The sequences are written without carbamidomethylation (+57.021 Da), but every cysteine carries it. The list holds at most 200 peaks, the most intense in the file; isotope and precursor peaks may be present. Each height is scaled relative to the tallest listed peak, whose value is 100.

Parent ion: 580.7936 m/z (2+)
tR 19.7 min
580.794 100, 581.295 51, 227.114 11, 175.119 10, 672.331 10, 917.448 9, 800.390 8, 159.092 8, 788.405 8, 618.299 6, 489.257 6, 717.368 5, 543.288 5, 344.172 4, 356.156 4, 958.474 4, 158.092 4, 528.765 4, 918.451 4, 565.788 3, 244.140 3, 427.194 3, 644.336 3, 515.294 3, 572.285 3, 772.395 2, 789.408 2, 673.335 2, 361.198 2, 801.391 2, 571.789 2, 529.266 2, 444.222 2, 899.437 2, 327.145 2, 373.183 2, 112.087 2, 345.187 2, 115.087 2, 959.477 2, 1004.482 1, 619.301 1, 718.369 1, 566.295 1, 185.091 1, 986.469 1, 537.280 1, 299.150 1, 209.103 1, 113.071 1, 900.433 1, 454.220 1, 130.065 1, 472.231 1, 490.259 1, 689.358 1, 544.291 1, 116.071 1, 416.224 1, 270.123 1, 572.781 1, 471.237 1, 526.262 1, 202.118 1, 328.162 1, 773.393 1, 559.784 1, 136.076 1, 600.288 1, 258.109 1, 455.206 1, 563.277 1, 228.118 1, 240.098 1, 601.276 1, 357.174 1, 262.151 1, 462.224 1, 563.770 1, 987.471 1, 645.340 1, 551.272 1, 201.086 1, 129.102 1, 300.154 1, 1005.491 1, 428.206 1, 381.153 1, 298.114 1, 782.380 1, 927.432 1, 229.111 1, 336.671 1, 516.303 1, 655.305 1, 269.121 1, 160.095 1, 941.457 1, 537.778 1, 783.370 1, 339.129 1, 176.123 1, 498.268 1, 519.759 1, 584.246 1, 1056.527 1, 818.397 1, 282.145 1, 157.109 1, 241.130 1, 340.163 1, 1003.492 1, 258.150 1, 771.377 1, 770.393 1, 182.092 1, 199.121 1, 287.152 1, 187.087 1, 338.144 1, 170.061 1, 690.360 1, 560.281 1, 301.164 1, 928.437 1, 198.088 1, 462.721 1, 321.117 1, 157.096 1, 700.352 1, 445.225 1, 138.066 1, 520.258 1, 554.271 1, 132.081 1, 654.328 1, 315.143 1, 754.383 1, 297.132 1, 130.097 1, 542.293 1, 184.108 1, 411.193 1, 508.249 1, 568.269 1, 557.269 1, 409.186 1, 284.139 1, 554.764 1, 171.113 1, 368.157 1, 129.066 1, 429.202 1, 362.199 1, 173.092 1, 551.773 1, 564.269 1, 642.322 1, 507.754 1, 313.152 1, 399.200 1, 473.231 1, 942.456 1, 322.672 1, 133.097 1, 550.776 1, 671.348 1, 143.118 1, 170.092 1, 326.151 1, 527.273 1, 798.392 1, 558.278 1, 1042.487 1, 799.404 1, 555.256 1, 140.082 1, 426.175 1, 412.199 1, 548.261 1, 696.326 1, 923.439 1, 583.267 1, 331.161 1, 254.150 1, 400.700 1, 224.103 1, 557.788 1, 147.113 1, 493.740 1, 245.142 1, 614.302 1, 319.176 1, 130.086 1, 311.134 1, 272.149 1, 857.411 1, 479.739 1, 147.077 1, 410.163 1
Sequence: SREAVEQWR
Confidence: 99%
Also possible: none
PTMs: none
Chemical formula: C49H77N17O16
Precursor error: -0.7 ppm
Matched intensity: 86%
Measured neutral mass: 1159.573 Da
Order taken from the database: none
Identified fragments: 580.794 -> precursor++, 581.295 -> precursor++ isotope, 227.114 -> b2-NH3, 175.119 -> y1, 672.331 -> b6, 917.448 -> y7, 800.390 -> b7, 159.092 -> immonium W, 788.405 -> y6, 618.299 -> y4, 489.257 -> y3, 717.368 -> y5, 543.288 -> b5, 344.172 -> y2-NH3, 356.156 -> b3-NH3, 958.474 -> a8, 158.092 -> y1-NH3, 528.765 -> y8-NH3++, 918.451 -> y7 isotope, 244.140 -> b2, 427.194 -> b4-NH3, 644.336 -> a6, 515.294 -> a5, 572.285 -> precursor-NH3++, 772.395 -> a7, 789.408 -> y6 isotope, 673.335 -> b6 isotope, 361.198 -> y2, 801.391 -> b7 isotope, 571.789 -> precursor-H2O++, 529.266 -> y8-NH3++ isotope, 444.222 -> b4, 899.437 -> y7-H2O, 373.183 -> b3, 112.087 -> immonium R-NH3, 345.187 -> a3, 959.477 -> a8 isotope, 619.301 -> y4 isotope, 718.369 -> y5 isotope, 986.469 -> b8, 537.280 -> y8++, 900.433 -> y7-H2O isotope, 472.231 -> y3-NH3, 490.259 -> y3 isotope, 544.291 -> b5 isotope, 416.224 -> a4, 526.262 -> b5-NH3, 773.393 -> a7 isotope, 600.288 -> y4-H2O, 258.109 -> internal EQ, 228.118 -> b2-NH3 isotope, 240.098 -> internal EQ-H2O, 601.276 -> y4-NH3, 357.174 -> internal VEQ, 987.471 -> b8 isotope, 645.340 -> a6 isotope, 201.086 -> internal EA, 300.154 -> internal EAV, 782.380 -> b7-H2O, 336.671 -> b6++, 655.305 -> b6-NH3, 160.095 -> immonium W isotope, 537.778 -> y8++ isotope, 783.370 -> b7-NH3, 176.123 -> y1 isotope, 1056.527 -> y8-NH3, 282.145 -> internal EAV-H2O, 157.109 -> y1-H2O, 771.377 -> y6-NH3, 770.393 -> y6-H2O, 287.152 -> internal QW-CO, 445.225 -> b4 isotope, 315.143 -> internal QW, 171.113 -> internal AV, 362.199 -> y2 isotope, 173.092 -> internal EA-CO, 473.231 -> y3-NH3 isotope, 143.118 -> internal AV-CO, 400.700 -> b7++, 493.740 -> b8++, 245.142 -> b2 isotope, 272.149 -> b5++

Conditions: Recorded for this sample: run type: standard. How were the ions fragmented? By HCD. The peptides are synthetic standards.